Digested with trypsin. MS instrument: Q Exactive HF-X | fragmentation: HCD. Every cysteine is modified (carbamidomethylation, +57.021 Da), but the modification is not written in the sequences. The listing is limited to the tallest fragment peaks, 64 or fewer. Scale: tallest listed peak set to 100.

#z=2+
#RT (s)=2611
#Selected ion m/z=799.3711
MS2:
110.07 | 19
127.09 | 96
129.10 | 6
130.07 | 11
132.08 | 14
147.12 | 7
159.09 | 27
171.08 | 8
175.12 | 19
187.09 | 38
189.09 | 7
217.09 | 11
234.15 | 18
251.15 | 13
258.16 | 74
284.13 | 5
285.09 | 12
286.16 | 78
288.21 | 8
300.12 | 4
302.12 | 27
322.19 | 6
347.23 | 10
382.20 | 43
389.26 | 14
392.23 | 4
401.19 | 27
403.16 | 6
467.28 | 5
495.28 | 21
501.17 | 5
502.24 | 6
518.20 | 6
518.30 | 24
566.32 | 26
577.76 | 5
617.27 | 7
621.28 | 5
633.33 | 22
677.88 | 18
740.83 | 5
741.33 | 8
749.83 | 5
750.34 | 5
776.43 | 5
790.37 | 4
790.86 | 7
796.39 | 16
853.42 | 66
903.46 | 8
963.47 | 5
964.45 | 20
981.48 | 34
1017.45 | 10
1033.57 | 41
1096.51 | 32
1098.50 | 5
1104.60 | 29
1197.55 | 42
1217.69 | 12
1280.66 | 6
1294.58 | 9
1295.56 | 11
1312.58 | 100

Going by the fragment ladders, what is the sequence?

With m/z 799.3711 and charge 2+, the precursor has a neutral mass of 1596.728 Da.

y ladder as read from the C-terminus, with water plus a proton (19.018) as the base:
y1 175.12: +156.10 = R
y2 288.21: +113.09 = L/I
y3 389.26: +101.05 = T
y4 518.30: +129.04 = E
y5 633.33: +115.03 = D
y6 796.39: +163.06 = Y
y7 853.42: +57.03 = G
y8 981.48: +128.06 = Q
y9 1096.51: +115.03 = D
y10 1197.55: +101.04 = T
y11 1312.58: +115.03 = D
Whole peptide (MH+) minus the last y ion: 285.15 = a gap that could be E + R, or V + W

b ladder (N-terminus first), start = proton (1.007):
b2 286.16: +285.15 = a gap that could be E + R, or V + W
b3 401.19: +115.03 = D
b4 502.24: +101.05 = T
b5 617.27: +115.03 = D

The steps fix [285.15 Da]DTDQGYDETLR, where a mass stands for residues that they leave open. Leu and Ile weigh the same, so both are written L.

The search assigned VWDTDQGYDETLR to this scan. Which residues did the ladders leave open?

VW accounts for the 285.15 gap (calc. 285.148).
The peptide's calculated mass is 1596.706 Da.

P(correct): 0.99
Interpreted peaks: 159.09 Imm-W | 175.12 y1 | 189.09 int(DT-CO) | 217.09 int(DT) | 258.16 a2 | 286.16 b2 | 288.21 y2 | 302.12 int(WD) | 389.26 y3 | 401.19 b3 | 403.16 int(WDT) | 502.24 b4 | 518.20 int(WDTD) | 518.30 y4 | 617.27 b5 | 633.33 y5 | 740.83 y12-H2O++ | 741.33 y12-NH3++ | 749.83 y12++ | 750.34 y12++ 13C | 790.37 precursor-H2O++ | 790.86 precursor-NH3++ | 796.39 y6 | 853.42 y7 | 963.47 y8-H2O | 964.45 y8-NH3 | 981.48 y8 | 1096.51 y9 | 1197.55 y10 | 1294.58 y11-H2O | 1295.56 y11-NH3 | 1312.58 y11